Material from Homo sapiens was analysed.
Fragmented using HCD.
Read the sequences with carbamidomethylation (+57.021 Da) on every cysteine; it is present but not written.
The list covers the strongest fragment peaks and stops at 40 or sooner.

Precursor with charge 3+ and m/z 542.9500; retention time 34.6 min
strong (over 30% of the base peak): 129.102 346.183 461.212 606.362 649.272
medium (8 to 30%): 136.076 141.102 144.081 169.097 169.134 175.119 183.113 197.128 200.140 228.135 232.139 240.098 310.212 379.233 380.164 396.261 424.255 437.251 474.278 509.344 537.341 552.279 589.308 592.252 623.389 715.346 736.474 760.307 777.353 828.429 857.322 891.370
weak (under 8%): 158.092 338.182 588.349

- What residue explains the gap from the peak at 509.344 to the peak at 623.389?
  The gap amounts to 114.045; the matching residue is asparagine (N) at residue mass 114.043.

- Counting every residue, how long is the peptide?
  Number of residues: 15.

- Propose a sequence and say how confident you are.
  KAPVLNLNQGMDNGR (99%)

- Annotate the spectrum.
  y1 175.119 | y2 232.139 | y3 346.183 | y4 461.212 | y5 592.252 | y6 649.272 | y8 891.370 | b2 200.140 | b4 396.261 | b5 509.344 | b6 623.389 | b7 736.474 | y1-NH3 158.092 | y7-NH3 760.307 | y7-H2O++ 380.164 | b2-NH3 183.113 | b4-NH3 379.233 | b6-NH3 606.362 | AP-CO internal 141.102 | AP internal 169.097 | PV-CO internal 169.134 | PV internal 197.128 | LN internal 228.135 | PVL internal 310.212 | PVLN internal 424.255 | PVLNL internal 537.341

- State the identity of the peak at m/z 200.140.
  The ion b2 gives the peak at m/z 200.140; it corresponds to the first 2 residues (KA), charge 1+.

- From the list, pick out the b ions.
  b2, b4, b5, b6 and b7.